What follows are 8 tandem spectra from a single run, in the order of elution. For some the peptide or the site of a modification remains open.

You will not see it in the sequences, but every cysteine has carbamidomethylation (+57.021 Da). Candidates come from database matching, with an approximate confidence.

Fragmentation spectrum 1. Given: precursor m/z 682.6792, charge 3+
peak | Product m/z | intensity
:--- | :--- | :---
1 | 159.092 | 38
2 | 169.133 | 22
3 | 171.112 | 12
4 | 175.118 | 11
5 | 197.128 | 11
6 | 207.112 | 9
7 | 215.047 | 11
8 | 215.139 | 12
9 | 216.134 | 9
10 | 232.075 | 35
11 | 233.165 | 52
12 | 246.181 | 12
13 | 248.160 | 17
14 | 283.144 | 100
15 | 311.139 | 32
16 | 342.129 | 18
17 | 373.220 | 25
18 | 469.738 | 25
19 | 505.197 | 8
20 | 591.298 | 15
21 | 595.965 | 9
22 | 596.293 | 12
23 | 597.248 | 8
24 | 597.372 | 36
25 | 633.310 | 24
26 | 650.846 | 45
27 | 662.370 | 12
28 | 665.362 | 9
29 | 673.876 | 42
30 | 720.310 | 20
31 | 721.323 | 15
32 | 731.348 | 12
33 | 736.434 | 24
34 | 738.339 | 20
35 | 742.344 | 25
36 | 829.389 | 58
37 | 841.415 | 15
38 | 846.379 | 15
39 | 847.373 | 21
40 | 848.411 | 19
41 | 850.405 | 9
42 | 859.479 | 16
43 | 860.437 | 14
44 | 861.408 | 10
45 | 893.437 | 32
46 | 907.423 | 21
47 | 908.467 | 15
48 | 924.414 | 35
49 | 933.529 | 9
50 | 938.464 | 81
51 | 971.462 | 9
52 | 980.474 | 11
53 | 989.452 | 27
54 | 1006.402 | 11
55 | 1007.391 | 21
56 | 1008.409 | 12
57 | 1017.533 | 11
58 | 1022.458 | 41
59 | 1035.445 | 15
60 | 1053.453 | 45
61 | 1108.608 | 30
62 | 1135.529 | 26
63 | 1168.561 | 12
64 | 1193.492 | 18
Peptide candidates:
#1 FIKPEDYSKPVSEFMTK - 90%
Annotation:
m/z 248.16: y2
m/z 742.34: y6
m/z 841.42: y7
m/z 938.46: y8
m/z 469.74: y8++
m/z 829.39: y14++
m/z 595.97: y15+++
m/z 893.44: b7
m/z 980.47: b8
m/z 233.17: a2
m/z 342.13: int(PED)
Another precursor seems to contribute: AVWCDGWDPTR, 2+, precursor 681.80. Ions: b2 171.11, y1 175.12, y3 373.22, y6 731.35, y7 846.38, y8 1006.40

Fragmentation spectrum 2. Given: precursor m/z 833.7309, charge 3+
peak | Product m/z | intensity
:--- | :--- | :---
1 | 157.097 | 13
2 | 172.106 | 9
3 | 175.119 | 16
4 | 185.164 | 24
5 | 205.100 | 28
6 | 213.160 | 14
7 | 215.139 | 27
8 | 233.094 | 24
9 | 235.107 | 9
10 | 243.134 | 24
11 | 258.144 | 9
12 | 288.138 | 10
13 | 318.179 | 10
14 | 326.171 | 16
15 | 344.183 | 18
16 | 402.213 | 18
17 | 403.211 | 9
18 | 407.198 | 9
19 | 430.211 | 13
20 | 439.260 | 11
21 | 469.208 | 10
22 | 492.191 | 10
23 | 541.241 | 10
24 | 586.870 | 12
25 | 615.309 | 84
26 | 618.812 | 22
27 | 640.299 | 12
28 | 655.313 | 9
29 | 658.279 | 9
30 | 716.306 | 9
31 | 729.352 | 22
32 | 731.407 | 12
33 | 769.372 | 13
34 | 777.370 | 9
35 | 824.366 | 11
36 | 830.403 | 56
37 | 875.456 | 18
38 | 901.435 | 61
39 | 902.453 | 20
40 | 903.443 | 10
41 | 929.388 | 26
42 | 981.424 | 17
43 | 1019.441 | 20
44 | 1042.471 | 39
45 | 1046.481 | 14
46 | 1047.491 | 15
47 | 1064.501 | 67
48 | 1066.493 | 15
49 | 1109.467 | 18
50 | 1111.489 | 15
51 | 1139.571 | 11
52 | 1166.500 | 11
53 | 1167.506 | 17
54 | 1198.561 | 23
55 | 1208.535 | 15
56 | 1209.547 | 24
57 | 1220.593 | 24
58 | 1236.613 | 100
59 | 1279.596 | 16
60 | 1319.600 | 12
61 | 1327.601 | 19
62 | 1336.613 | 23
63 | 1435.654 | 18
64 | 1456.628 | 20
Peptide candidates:
#1 TMEEDKEGVFLGVYATNPANGEK - 90%
Annotation:
m/z 615.31: y6
m/z 729.35: y7
m/z 830.40: y8
m/z 901.44: y9
m/z 1064.50: y10
m/z 1220.59: y12
m/z 233.09: b2
m/z 1019.44: b9
m/z 1166.50: b10
m/z 1279.60: b11
m/z 640.30: b11++
m/z 1336.61: b12
m/z 1435.65: b13
m/z 258.14: y2-H2O
m/z 407.20: y8-NH3++
m/z 1046.48: y10-H2O
m/z 1047.49: y10-NH3
m/z 716.31: b6-H2O
m/z 1319.60: b12-NH3
m/z 205.10: a2
m/z 157.10: int(GV)
m/z 235.11: int(YA)
m/z 318.18: int(FLG)

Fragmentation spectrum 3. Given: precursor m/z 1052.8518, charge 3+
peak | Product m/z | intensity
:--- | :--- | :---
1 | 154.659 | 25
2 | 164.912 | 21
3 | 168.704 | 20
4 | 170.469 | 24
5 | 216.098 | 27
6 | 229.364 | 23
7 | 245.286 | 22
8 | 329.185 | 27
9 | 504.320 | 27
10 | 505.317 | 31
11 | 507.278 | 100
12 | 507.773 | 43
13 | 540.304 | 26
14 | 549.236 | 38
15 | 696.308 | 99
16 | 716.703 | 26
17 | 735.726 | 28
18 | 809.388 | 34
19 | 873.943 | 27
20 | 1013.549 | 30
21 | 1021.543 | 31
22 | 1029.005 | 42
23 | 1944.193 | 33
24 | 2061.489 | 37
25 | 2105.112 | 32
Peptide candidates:
#1 GSALIDESVEVPKGEYPENEPPVTTVPM[+15.9949]R - 60%
#2 anything else - 40%
Annotation:
m/z 1013.55: y9
m/z 507.28: y9++
m/z 1029.01: y18++
m/z 216.10: b3
m/z 329.19: b4

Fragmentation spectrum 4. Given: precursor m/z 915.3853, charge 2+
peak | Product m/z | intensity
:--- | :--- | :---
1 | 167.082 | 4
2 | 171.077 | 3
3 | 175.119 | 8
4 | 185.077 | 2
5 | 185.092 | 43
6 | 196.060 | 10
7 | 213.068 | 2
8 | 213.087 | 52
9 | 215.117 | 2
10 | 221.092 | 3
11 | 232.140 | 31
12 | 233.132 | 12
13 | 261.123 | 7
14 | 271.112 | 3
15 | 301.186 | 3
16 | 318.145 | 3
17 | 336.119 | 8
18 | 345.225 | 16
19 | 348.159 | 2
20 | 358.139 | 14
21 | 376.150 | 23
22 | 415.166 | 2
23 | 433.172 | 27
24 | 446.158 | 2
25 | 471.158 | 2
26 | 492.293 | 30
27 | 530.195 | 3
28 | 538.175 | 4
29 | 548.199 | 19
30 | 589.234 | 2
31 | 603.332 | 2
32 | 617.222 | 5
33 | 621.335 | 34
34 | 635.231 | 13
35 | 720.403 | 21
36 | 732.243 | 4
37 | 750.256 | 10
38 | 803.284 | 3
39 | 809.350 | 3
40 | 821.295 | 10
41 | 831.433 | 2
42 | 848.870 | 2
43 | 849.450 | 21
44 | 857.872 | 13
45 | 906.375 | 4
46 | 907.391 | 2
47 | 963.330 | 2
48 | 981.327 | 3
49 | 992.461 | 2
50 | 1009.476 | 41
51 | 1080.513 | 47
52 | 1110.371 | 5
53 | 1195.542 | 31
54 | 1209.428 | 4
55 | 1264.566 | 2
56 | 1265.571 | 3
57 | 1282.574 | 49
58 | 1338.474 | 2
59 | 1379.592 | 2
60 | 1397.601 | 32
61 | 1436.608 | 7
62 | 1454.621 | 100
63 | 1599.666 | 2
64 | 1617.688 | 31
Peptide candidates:
#1 DPYGDSDACEVEFLGR - 99%
Annotation:
m/z 175.12: y1
m/z 232.14: y2
m/z 345.23: y3
m/z 492.29: y4
m/z 621.34: y5
m/z 720.40: y6
m/z 849.45: y7
m/z 1009.48: y8
m/z 1080.51: y9
m/z 1195.54: y10
m/z 1282.57: y11
m/z 1397.60: y12
m/z 1454.62: y13
m/z 1617.69: y14
m/z 809.35: y14++
m/z 857.87: y15++
m/z 213.09: b2
m/z 376.15: b3
m/z 433.17: b4
m/z 548.20: b5
m/z 635.23: b6
m/z 750.26: b7
m/z 821.30: b8
m/z 981.33: b9
m/z 1110.37: b10
m/z 1209.43: b11
m/z 1338.47: b12
m/z 215.12: y2-NH3
m/z 831.43: y7-H2O
m/z 1264.57: y11-H2O
m/z 1379.59: y12-H2O
m/z 1436.61: y13-H2O
m/z 1599.67: y14-H2O
m/z 848.87: y15-H2O++
m/z 358.14: b3-H2O
m/z 617.22: b6-H2O
m/z 732.24: b7-H2O
m/z 803.28: b8-H2O
m/z 185.09: a2
m/z 348.16: a3
m/z 906.38: parent-H2O++
m/z 221.09: int(YG)
m/z 261.12: int(PY)
m/z 318.15: int(PYG)
m/z 336.12: int(YGD)
m/z 1265.57: y11-H2O isotope

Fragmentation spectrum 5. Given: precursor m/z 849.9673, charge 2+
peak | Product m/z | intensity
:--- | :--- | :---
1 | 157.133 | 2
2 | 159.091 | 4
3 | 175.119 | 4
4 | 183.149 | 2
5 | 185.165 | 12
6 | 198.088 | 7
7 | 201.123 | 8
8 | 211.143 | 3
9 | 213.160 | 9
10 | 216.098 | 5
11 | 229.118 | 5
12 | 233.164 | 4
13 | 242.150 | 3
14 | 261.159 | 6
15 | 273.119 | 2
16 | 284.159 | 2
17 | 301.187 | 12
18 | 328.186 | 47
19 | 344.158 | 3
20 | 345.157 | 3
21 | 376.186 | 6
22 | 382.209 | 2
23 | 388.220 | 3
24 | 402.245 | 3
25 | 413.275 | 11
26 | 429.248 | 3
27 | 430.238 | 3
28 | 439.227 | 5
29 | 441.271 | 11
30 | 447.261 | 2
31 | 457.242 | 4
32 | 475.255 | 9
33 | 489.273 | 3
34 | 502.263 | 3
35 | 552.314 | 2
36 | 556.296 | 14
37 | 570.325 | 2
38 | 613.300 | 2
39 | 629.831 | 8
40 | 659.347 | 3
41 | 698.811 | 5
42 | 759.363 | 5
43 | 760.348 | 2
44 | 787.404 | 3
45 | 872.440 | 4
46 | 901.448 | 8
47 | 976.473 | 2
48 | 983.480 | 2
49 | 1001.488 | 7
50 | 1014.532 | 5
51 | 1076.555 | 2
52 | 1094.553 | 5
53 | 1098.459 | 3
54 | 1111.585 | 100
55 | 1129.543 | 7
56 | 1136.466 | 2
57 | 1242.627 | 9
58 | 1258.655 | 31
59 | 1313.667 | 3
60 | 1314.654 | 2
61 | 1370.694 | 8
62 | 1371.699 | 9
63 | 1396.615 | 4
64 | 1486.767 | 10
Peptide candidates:
#1 IVDIFPLNQQEQVR - 90%
Annotation:
m/z 175.12: y1
m/z 402.25: y3
m/z 659.35: y5
m/z 787.40: y6
m/z 901.45: y7
m/z 1014.53: y8
m/z 1111.59: y9
m/z 556.30: y9++
m/z 1258.66: y10
m/z 629.83: y10++
m/z 1486.77: y12
m/z 213.16: b2
m/z 328.19: b3
m/z 441.27: b4
m/z 1094.55: y9-NH3
m/z 570.33: b5-H2O
m/z 185.17: a2
m/z 413.28: a4
m/z 183.15: int(PL-CO)
m/z 201.12: int(DI-CO)
m/z 211.14: int(PL)
m/z 229.12: int(DI)
m/z 233.16: int(IF-CO)
m/z 261.16: int(IF)
m/z 376.19: int(DIF)
m/z 475.26: int(VDIF)

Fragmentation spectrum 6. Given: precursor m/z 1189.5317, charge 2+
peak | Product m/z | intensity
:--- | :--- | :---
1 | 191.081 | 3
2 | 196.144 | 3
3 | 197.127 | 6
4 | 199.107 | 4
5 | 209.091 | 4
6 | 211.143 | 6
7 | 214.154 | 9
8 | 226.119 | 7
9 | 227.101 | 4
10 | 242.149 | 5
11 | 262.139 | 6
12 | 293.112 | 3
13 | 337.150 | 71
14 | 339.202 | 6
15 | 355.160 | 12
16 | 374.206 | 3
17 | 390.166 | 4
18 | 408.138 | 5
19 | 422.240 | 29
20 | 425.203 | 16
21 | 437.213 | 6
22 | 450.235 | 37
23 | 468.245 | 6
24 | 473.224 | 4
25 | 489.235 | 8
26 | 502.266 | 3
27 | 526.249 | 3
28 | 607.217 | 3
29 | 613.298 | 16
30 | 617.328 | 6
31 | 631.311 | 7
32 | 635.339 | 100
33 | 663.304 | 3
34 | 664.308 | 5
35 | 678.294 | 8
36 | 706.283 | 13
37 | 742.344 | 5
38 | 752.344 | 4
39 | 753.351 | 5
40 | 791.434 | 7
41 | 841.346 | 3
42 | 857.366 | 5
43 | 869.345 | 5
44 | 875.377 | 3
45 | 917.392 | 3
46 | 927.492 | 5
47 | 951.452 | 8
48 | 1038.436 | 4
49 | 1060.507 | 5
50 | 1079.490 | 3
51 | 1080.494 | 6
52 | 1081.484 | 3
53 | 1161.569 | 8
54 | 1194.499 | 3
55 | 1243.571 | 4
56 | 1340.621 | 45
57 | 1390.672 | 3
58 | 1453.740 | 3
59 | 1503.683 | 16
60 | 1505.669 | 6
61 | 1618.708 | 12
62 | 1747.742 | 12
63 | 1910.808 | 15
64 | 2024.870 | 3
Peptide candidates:
#1 EPQIYEDYPYECGVPLYDK - 99%
Annotation:
m/z 262.14: y2
m/z 425.20: y3
m/z 635.34: y5
m/z 791.43: y7
m/z 951.45: y8
m/z 1080.49: y9
m/z 1243.57: y10
m/z 1340.62: y11
m/z 1503.68: y12
m/z 752.34: y12++
m/z 1618.71: y13
m/z 1747.74: y14
m/z 1910.81: y15
m/z 227.10: b2
m/z 355.16: b3
m/z 468.25: b4
m/z 631.31: b5
m/z 875.38: b7
m/z 1038.44: b8
m/z 617.33: y5-H2O
m/z 209.09: b2-H2O
m/z 337.15: b3-H2O
m/z 450.24: b4-H2O
m/z 613.30: b5-H2O
m/z 742.34: b6-H2O
m/z 857.37: b7-H2O
m/z 199.11: a2
m/z 197.13: int(VP)
m/z 211.14: int(PL)
m/z 214.15: int(QI-CO)
m/z 226.12: int(PQ)
m/z 242.15: int(QI)
m/z 293.11: int(YE)
m/z 339.20: int(PQI)
m/z 374.21: int(PLY)
m/z 390.17: int(PYE)
m/z 408.14: int(YED)
m/z 489.24: int(PLYD)
m/z 502.27: int(PQIY)
m/z 607.22: int(PYECG)
m/z 706.28: int(PYECGV)

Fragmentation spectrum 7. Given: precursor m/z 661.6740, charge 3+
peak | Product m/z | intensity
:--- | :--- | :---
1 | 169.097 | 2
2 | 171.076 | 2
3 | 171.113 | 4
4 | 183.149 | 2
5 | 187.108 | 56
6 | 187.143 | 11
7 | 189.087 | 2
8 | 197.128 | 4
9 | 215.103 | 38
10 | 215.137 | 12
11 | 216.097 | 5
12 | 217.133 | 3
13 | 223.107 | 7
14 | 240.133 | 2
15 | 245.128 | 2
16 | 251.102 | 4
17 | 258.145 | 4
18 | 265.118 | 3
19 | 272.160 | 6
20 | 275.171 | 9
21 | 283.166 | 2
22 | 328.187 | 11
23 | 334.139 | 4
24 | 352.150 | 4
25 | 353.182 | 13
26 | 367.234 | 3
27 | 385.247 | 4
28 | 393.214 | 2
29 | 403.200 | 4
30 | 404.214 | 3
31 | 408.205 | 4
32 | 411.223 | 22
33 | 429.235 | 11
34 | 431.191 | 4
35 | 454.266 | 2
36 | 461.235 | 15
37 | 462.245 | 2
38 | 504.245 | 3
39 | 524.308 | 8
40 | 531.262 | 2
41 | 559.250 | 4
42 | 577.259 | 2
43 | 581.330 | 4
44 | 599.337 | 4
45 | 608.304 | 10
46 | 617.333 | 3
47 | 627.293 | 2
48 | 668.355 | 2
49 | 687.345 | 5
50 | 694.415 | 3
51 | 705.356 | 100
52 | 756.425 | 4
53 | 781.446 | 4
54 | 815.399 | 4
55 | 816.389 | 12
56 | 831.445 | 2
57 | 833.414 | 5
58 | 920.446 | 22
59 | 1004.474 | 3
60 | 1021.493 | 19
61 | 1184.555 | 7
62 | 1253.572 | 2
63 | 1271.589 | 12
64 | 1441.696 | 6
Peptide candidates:
#1 DVLTIGLSYTSQPFGEGAK - 99%
Annotation:
m/z 275.17: y3
m/z 404.21: y4
m/z 461.24: y5
m/z 608.30: y6
m/z 705.36: y7
m/z 353.18: y7++
m/z 833.41: y8
m/z 920.45: y9
m/z 1021.49: y10
m/z 1184.56: y11
m/z 1271.59: y12
m/z 1441.70: y14
m/z 215.10: b2
m/z 328.19: b3
m/z 429.24: b4
m/z 599.34: b6
m/z 258.15: y3-NH3
m/z 687.35: y7-H2O
m/z 815.40: y8-H2O
m/z 816.39: y8-NH3
m/z 408.21: y8-H2O++
m/z 1004.47: y10-NH3
m/z 1253.57: y12-H2O
m/z 627.29: y12-H2O++
m/z 411.22: b4-H2O
m/z 524.31: b5-H2O
m/z 581.33: b6-H2O
m/z 694.42: b7-H2O
m/z 781.45: b8-H2O
m/z 187.11: a2
m/z 171.08: int(TS-H2O)
m/z 171.11: int(IG)
m/z 187.14: int(LT-CO)
m/z 189.09: int(TS)
m/z 197.13: int(LT-H2O)
m/z 215.14: int(LT)
m/z 216.10: int(SQ)
m/z 217.13: int(PF-CO)
m/z 223.11: int(SY-CO)
m/z 245.13: int(PF)
m/z 251.10: int(SY)
m/z 265.12: int(YT)
m/z 272.16: int(TIG)
m/z 334.14: int(FGE)
m/z 352.15: int(SYT)
m/z 385.25: int(LTIG)
m/z 431.19: int(PFGE)
m/z 559.25: int(PFGEGA)

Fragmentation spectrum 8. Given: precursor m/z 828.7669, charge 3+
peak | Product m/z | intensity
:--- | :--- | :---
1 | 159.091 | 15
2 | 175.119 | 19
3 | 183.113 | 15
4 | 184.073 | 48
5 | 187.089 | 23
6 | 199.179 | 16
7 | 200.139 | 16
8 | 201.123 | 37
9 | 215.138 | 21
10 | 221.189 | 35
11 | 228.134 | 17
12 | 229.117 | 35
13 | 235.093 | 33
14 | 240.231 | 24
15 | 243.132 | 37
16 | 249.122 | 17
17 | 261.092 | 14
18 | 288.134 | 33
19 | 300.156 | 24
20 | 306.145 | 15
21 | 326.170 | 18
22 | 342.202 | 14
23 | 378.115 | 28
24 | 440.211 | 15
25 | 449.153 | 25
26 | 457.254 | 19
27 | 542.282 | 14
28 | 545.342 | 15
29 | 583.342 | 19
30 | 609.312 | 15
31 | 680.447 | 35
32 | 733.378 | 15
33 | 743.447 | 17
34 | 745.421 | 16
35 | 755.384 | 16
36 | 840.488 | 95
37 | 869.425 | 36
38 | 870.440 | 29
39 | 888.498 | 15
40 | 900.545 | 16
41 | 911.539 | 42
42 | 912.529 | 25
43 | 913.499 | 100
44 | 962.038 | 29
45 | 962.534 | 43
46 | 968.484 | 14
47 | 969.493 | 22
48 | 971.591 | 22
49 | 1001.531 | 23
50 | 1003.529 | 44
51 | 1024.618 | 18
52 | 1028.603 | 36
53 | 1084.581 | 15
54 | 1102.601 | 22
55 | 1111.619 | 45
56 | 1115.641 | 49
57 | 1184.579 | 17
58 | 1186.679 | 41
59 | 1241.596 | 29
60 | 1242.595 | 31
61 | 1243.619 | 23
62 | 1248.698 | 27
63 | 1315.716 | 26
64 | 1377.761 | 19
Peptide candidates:
#1 MMDAIFVSVIEHSIAPPSVIATR - 90%
Annotation:
m/z 175.12: y1
m/z 743.45: y7
m/z 840.49: y8
m/z 911.54: y9
m/z 1024.62: y10
m/z 1248.70: y12
m/z 1377.76: y13
m/z 888.50: y17++
m/z 962.04: y18++
m/z 1111.62: y21++
m/z 378.12: b3
m/z 449.15: b4
m/z 1102.60: y21-H2O++
m/z 235.09: a2
m/z 300.16: int(DAI)
m/z 342.20: int(VIE)
m/z 962.53: y18++ isotope

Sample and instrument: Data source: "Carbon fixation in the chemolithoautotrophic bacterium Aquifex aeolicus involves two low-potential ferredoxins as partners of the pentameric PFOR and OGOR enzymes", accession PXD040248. Sample origin: Aquifex aeolicus. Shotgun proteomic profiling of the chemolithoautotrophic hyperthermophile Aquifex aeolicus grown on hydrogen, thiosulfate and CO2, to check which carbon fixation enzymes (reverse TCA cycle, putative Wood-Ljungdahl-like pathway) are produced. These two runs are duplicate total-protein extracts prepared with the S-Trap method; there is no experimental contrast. Conditions of this sample: strain: VF5; material: cells; medium: SME mineral medium with thiosulfate under H2/CO2; time: late exponential phase; extract: total protein extract (5% SDS), S-Trap digestion. Proteins were cut into peptides with trypsin. Instrument and fragmentation method: Q Exactive, HCD.